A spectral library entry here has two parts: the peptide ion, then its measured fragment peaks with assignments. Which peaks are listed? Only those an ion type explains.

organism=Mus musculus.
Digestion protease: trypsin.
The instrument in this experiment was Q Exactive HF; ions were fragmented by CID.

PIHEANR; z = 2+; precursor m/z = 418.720
267.109 : 2 (internal-HE)
320.136 : 1 (internal-HEA-18)
338.148 : 1 (internal-HEA)
343.178 : 1 (y3-17)
348.208 : 2 (b3)
360.200 : 16 (y3)
370.191 : 3 (y6^2)
471.229 : 2 (y4-18)
472.215 : 5 (y4-17)
489.240 : 47 (y4)
609.273 : 10 (y5-17)
626.300 : 100 (y5)
662.328 : 2 (b6)
722.361 : 2 (y6-17)
739.383 : 18 (y6)
Match probability: 0.99

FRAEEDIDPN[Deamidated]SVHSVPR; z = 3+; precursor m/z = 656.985
272.171 : 3 (y2)
317.157 : 2 (b5^2)
374.672 : 6 (b6^2)
458.271 : 19 (y4)
487.225 : 1 (b4-17)
488.723 : 5 (b8^2)
536.249 : 4 (internal-PN[Deamidated]SVH)
586.253 : 1 (b10-17^2)
595.330 : 20 (y5)
605.301 : 4 (a5)
633.301 : 2 (b5)
638.286 : 2 (b11^2)
638.782 : 2 (b11^2+i)
650.979 : 4 (p-18^3)
694.400 : 11 (y6)
730.307 : 1 (b6-18)
748.325 : 33 (b6)
763.412 : 2 (y7-18)
781.429 : 21 (y7)
861.406 : 8 (b7)
878.449 : 1 (y8-18)
896.456 : 22 (y8)
975.504 : 8 (y9-18)
976.437 : 54 (b8)
993.511 : 100 (y9)
1108.538 : 7 (y10)
1188.522 : 1 (b10)
1968.939 : 78 (p)
Match probability: 0.99